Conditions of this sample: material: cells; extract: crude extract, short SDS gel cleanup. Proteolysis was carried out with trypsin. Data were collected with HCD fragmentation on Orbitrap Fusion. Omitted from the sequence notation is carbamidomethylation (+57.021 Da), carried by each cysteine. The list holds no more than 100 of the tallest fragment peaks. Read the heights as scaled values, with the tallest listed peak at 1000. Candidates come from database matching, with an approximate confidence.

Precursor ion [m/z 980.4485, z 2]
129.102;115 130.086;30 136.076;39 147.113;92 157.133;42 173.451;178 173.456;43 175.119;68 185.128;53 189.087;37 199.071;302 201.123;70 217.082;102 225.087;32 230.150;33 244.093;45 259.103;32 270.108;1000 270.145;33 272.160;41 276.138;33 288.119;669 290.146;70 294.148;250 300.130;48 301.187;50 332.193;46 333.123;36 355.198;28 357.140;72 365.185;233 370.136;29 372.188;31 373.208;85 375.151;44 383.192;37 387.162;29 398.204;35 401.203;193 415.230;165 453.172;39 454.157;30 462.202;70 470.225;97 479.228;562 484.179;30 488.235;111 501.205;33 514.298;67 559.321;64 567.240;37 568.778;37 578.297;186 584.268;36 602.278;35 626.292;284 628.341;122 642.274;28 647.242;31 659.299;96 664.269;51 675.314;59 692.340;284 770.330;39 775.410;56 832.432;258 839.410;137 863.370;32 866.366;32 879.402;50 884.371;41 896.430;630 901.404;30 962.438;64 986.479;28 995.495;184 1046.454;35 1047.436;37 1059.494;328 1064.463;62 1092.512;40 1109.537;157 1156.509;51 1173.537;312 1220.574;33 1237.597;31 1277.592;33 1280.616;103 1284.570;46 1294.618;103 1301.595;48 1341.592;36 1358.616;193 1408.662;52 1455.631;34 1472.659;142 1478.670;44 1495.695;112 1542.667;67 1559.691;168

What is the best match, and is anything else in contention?
DTALSNGQNYGFNVNAM(ox)K (confident)

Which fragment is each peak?
* 129.102 = y1-H2O
* 130.086 = y1-NH3
* 136.076 = immonium Y
* 147.113 = y1
* 157.133 = AL-CO internal
* 185.128 = AL internal
* 189.087 = a2
* 199.071 = b2-H2O
* 201.123 = LS internal
* 217.082 = b2
* 230.150 = y2-CH4SO
* 259.103 = SNG internal
* 270.108 = b3-H2O
* 272.160 = ALS internal
* 276.138 = y2-H2O
* 288.119 = b3
* 294.148 = y2
* 300.130 = NGQ internal
* 301.187 = y3-CH4SO
* 333.123 = NAM(ox) internal
* 365.185 = y3
* 372.188 = LSNG internal
* 373.208 = a4
* 383.192 = b4-H2O
* 387.162 = SNGQ internal
* 401.203 = b4
* 415.230 = y4-CH4SO
* 462.202 = y4-NH3
* 470.225 = b5-H2O
* 479.228 = y4
* 488.235 = b5
* 514.298 = y5-CH4SO
* 578.297 = y5
* 584.268 = b6-H2O
* 602.278 = b6
* 628.341 = y6-CH4SO
* 642.274 = b7-NH3
* 659.299 = b7
* 675.314 = y6-NH3
* 692.340 = y6
* 770.330 = b8-NH3
* 775.410 = y7-CH4SO
* 832.432 = y8-CH4SO
* 839.410 = y7
* 879.402 = y8-NH3
* 884.371 = b9-NH3
* 896.430 = y8
* 901.404 = b9
* 995.495 = y9-CH4SO
* 1046.454 = b10-H2O
* 1047.436 = b10-NH3
* 1059.494 = y9
* 1064.463 = b10
* 1109.537 = y10-CH4SO
* 1156.509 = y10-NH3
* 1173.537 = y10
* 1237.597 = y11-CH4SO
* 1284.570 = y11-NH3
* 1294.618 = y12-CH4SO
* 1301.595 = y11
* 1341.592 = y12-NH3
* 1358.616 = y12
* 1408.662 = y13-CH4SO
* 1455.631 = y13-NH3
* 1472.659 = y13
* 1495.695 = y14-CH4SO
* 1542.667 = y14-NH3
* 1559.691 = y14

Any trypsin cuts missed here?
Missed cleavages: none.